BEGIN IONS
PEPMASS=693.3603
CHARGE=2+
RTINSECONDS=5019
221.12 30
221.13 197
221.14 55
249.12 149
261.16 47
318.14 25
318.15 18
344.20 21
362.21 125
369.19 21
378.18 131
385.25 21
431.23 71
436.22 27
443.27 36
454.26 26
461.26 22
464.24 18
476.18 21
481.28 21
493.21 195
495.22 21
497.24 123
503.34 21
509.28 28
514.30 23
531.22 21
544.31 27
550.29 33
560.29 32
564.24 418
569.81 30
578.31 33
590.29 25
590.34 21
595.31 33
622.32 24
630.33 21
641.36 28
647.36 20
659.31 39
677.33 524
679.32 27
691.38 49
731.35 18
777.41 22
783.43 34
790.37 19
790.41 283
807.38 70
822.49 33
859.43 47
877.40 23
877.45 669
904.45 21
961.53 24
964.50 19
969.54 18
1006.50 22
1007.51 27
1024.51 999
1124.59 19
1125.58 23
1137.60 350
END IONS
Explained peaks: y3 +C[Carbamidomethyl]AK = 378.18; y4 +D = 493.21; y5 +A = 564.24; y6 +L = 677.33; y7 +L = 790.41; y8 +S = 877.45; y9 +F = 1024.51; y10 +I = 1137.60; b2 +TF = 249.12; b3 +I = 362.21; b4 +F = 509.28; b7 +SLL = 822.49; y4-NH3 = 476.18; y6-H2O = 659.31; y8-H2O = 859.43; y9-H2O = 1006.50; y10-H2O^2 = 560.29; b3-H2O = 344.20; b6-H2O = 691.38; a2 = 221.13; a4 = 481.28; int FI = 261.16; int SLLA = 385.25
Top hit: TFIFSLLADC[Carbamidomethyl]AK (prob. 0.99)
Chemical formula: C64H100N14O18S
Calculated mass: 1384.7061 Da
Backbone bonds with an ion: 8 of 11
Observed mass: 1384.706 Da

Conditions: Sample origin: Adineta vaga. Sample conditions: material: whole animal soluble protein extract. The proteins were cleaved with trypsin. Instrument of acquisition: timsTOF Pro.